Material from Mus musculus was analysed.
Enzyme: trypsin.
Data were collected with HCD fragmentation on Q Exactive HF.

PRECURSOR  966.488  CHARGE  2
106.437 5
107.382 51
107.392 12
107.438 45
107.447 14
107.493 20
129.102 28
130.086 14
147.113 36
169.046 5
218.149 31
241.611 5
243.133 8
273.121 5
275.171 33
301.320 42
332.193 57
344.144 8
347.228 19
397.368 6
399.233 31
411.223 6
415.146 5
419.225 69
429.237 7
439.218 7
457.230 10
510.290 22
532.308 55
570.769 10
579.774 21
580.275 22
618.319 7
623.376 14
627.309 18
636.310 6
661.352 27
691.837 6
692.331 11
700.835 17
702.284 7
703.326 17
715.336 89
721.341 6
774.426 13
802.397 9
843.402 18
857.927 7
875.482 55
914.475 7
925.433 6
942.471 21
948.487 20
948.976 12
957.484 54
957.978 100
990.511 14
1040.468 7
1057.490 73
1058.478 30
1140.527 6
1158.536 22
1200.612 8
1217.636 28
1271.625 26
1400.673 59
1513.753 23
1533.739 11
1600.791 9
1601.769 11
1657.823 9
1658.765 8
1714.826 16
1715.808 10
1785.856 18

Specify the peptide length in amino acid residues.
Residue count: 19.

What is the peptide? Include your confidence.
- RIEGSGDQVDTLELSGGAK (confident)

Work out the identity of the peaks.
147.113 y_1+ +K, 218.149 y_2+ +A, 275.171 y_3+ +G, 332.193 y_4+ +G, 419.225 y_5+ +S, 532.308 y_6+ +L, 661.352 y_7+ +E, 774.426 y_8+ +L, 875.482 y_9+ +T, 990.511 y_10+ +D, 1217.636 y_12+ +QV, 1533.739 y_16+, 399.233 b_3+ +RIE, 715.336 b_7+, 843.402 b_8+ +Q, 942.471 b_9+ +V, 1057.490 b_10+ +D, 1158.536 b_11+ +T, 579.774 b_11++, 1271.625 b_12+ +L, 636.310 b_12++, 1400.673 b_13+ +E, 700.835 b_13++, 1513.753 b_14+ +L, 1600.791 b_15+ +S, 1657.823 b_16+ +G, 1714.826 b_17+ +G, 857.927 b_17++, 1785.856 b_18+ +A, 129.102 y_1-H2O+, 130.086 y_1-NH3+, 429.237 y_9-H2O++, 1200.612 y_12-NH3+, 925.433 b_9-NH3+, 1040.468 b_10-NH3+, 1140.527 b_11-H2O+, 570.769 b_11-H2O++, 627.309 b_12-H2O++, 691.837 b_13-H2O++, 692.331 b_13-NH3++, 914.475 a_9+, 957.484 precursor-H2O++, 957.978 precursor-NH3++, 243.133 int IE, 273.121 int SGGA, 580.275 b_11++ 13C